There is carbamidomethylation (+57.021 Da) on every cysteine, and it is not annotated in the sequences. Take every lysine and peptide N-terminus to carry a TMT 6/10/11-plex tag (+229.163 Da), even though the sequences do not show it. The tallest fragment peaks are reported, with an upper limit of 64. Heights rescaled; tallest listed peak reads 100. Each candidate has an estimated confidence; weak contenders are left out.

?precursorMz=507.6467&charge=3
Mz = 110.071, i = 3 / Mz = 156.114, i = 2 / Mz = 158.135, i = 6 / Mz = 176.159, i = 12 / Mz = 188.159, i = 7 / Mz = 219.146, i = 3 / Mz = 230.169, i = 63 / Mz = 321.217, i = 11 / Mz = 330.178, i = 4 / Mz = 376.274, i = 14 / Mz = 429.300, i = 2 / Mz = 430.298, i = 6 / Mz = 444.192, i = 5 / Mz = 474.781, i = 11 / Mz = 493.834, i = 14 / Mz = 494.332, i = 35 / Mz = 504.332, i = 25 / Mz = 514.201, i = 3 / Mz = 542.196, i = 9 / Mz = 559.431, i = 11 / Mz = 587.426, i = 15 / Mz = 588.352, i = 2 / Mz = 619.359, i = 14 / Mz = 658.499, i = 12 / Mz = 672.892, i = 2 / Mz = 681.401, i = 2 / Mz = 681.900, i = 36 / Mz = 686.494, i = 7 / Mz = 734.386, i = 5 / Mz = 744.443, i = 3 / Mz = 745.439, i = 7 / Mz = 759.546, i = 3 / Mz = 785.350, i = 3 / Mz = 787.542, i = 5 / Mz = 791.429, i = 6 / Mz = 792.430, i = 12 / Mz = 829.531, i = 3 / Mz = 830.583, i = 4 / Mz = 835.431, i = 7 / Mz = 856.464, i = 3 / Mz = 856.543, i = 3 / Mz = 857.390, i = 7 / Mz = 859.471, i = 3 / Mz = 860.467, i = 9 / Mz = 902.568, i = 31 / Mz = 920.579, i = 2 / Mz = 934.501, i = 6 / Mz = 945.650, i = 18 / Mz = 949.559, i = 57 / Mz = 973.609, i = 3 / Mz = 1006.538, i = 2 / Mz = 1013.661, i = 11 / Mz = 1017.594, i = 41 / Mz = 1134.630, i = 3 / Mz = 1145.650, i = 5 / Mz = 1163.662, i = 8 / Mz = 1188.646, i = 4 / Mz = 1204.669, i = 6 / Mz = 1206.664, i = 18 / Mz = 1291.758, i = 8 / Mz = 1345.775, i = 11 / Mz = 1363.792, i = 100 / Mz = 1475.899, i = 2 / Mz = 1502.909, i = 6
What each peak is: y1 +K 376.274, y2 +Q 504.332, y3 +D 619.359, y4 +D 734.386, y5 +T 835.431, y6 +V 934.501, b1 +K 587.426, b2 +V 686.494, b3 +T 787.542, b4 +D 902.568, b5 +D 1017.594, b6 +Q 1145.650, a1 559.431, a2 658.499, a3 759.546, intact tag 230.169
Sequences that fit:
1. KVTDDQK (99%)
Mods: only the fixed ones; Molecular formula: C58[13C]12H120N13[15N]3O20; Precursor mass error: +0.3 ppm; Cleavages seen: 6 of 6; From protein: Adenylyl cyclase-associated protein (NEMVEDRAFT_v1g161560, A7RQH5); Position in protein: 270-276; Species: Nematostella vectensis; Neutral mass: 1519.918 Da

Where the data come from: The biological source of the sample is Nematostella vectensis. Recorded for this sample: material: decellularized mesoglea (extracellular matrix). The protease here was trypsin. These spectra were measured on Q Exactive.